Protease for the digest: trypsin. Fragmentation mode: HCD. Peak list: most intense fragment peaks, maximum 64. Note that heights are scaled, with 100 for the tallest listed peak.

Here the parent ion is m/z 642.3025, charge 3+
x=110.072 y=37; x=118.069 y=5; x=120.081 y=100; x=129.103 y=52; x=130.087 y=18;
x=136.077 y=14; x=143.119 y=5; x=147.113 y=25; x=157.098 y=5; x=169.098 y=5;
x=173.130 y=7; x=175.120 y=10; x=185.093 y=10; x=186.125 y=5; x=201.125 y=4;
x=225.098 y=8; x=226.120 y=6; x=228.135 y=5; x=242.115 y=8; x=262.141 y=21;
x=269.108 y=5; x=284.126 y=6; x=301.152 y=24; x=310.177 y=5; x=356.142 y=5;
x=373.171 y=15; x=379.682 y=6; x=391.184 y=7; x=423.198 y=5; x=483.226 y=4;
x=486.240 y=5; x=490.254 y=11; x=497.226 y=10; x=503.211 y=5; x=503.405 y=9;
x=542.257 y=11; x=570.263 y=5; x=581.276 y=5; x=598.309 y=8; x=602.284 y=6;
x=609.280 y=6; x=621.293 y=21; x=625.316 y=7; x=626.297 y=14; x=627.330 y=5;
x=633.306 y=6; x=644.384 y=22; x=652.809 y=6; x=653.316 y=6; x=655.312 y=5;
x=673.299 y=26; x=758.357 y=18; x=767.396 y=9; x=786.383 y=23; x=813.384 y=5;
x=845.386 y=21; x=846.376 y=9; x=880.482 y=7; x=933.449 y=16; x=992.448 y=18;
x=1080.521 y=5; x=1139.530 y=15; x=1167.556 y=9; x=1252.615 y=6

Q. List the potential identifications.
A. KGDPSGMLFFSHMVEDK - 0.99

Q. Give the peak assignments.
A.
- 120.081: Imm-F
- 129.103: y1-H2O
- 110.072: Imm-H
- 673.299: b7
- 147.113: y1
- 301.152: b3
- 786.383: b8
- 262.141: y2
- 845.386: y7
- 621.293: y5
- 130.087: y1-NH3
- 758.357: y6
- 992.448: y8
- 933.449: b9
- 1139.530: y9
- 373.171: y3-H2O
- 542.257: b6
- 490.254: y4
- 185.093: int. PS
- 1167.556: b11
- 225.098: int. SH
- 242.115: int. PSG
- 391.184: y3
- 653.316: b12 2+ iso1
- 379.682: y6 2+
- 1252.615: y10
- 652.809: b12 2+
- 284.126: b3-NH3
- 633.306: int. PSGMLF
- 486.240: int. PSGML
- 269.108: int. HM
- 423.198: y7 2+
- 503.211: int. FSHM
- 356.142: int. SHM
- 169.098: b2-NH3
- 157.098: int. PS-CO
- 570.263: y9 2+
- 1080.521: b10
- 186.125: b2

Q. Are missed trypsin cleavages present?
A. n = 1; after K1.

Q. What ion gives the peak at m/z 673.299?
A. It is b7 at m/z 673.299: the first 7 residues (KGDPSGM), charge 1+.

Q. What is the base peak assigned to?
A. Ion: Imm-F. m/z: 120.081. Corresponds to the immonium ion of phenylalanine.